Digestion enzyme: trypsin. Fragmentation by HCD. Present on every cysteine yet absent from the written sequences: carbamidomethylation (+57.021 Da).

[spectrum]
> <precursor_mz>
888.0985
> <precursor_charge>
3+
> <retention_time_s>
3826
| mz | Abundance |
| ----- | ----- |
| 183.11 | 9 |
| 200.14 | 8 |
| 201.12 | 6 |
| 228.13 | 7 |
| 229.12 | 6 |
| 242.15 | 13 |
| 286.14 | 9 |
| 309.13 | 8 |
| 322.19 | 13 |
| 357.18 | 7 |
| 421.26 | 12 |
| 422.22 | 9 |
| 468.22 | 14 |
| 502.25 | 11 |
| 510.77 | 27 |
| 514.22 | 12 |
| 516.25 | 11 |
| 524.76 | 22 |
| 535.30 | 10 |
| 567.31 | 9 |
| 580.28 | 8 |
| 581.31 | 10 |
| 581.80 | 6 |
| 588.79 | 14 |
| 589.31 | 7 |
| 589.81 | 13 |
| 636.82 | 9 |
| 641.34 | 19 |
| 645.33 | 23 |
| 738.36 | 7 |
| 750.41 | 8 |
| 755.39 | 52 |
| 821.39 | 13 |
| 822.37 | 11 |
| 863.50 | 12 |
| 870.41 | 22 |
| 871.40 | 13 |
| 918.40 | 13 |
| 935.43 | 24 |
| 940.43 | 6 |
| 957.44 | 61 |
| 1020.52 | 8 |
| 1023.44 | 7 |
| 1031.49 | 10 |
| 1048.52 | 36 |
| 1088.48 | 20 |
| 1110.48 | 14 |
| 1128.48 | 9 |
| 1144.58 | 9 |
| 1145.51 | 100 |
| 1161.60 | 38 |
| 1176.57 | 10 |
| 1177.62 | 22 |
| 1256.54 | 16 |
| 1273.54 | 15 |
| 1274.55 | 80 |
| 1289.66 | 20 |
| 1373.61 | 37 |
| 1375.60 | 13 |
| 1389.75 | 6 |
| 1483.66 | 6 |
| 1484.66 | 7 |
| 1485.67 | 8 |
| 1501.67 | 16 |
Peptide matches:
#1 IGNNDIGHNLLQVEGMSDNGYVFR (0.99)
PTMs: none
Molecular formula: C114H176N34O38S
Monoisotopic mass: 2661.2605 Da
Share of listed intensity explained: 77%
Observed mass: 2661.274 Da
Order taken from the database: I1-D5, I6-H8, G20-Y21, F23-R24
Fragment matches: internal-NL-28 (200.14); internal-DI-28 (201.12); internal-NL (228.13); internal-DI (229.12); internal-LQ (242.15); internal-DIG (286.14); internal-GHN (309.13); y2 (322.19); internal-QVE (357.18); y3 (421.26); internal-IGHN (422.22); b9^2 (468.22); b5 (514.22); b10-17^2 (516.25); b10^2 (524.76); b11^2 (581.31); b12-17^2 (636.82); y5 (641.34); b12^2 (645.33); y6-17 (738.36); y6 (755.39); b8 (821.39); y7 (870.41); b9-17 (918.40); b9 (935.43); y8 (957.44); a10 (1020.52); b10-17 (1031.49); b10 (1048.52); y9 (1088.48); y10-17 (1128.48); b11-17 (1144.58); y10 (1145.51); b11 (1161.60); y11-18 (1256.54); y11 (1274.55); b12 (1289.66); y12 (1373.61); y13-18 (1483.66); y13-18 M+1 (1484.66); y13-18 M+2 (1485.67); y13 (1501.67)
Probably co-isolated: LTLHDVAIDQALVYSSDSNCAELK, 3+, precursor 888.11. Ions: b7 (750.41); b8 (863.50); y9 (1023.44); y10 (1110.48); b11 (1177.62); y11 (1273.54)